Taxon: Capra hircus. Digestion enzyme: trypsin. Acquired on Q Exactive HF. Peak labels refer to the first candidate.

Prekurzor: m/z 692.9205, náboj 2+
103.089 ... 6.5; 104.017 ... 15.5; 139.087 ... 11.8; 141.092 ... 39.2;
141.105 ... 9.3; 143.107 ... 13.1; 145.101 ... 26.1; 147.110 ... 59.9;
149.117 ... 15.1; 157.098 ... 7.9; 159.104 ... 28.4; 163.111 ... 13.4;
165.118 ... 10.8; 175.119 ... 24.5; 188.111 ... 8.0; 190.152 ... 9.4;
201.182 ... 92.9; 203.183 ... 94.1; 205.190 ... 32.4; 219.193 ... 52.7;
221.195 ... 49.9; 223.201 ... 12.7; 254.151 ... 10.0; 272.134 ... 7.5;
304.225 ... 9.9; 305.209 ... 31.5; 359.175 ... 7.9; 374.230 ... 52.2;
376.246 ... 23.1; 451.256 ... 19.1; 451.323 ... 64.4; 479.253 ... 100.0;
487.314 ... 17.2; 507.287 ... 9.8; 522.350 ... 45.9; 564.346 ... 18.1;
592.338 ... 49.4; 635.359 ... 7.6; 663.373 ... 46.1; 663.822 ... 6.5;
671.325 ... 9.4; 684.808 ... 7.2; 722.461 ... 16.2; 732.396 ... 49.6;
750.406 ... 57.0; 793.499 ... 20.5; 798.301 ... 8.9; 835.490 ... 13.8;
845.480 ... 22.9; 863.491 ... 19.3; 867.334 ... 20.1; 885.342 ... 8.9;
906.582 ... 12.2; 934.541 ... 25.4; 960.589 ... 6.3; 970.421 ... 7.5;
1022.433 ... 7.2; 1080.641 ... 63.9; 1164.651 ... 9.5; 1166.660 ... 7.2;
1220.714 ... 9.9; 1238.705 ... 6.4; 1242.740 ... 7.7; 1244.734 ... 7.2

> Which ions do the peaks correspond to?
tag ion 305.209 | a1 451.256 | b1 479.253 | y2 522.350 | a2 564.346 | b2 592.338 | b3 663.373 | y4 722.461 | b4-H2O 732.396 | b4 750.406 | y5 793.499 | a5 835.490 | b5-H2O 845.480 | b5 863.491 | y6 906.582

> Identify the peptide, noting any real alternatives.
{"[iTRAQ8plex]-C[Propionamide]LASIAK[iTRAQ8plex]": "90%"}

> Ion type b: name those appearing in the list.
b1, b2, b3, b4 and b5.

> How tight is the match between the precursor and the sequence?
The calculated m/z comes out at 692.9257, for an error of -7.6 ppm.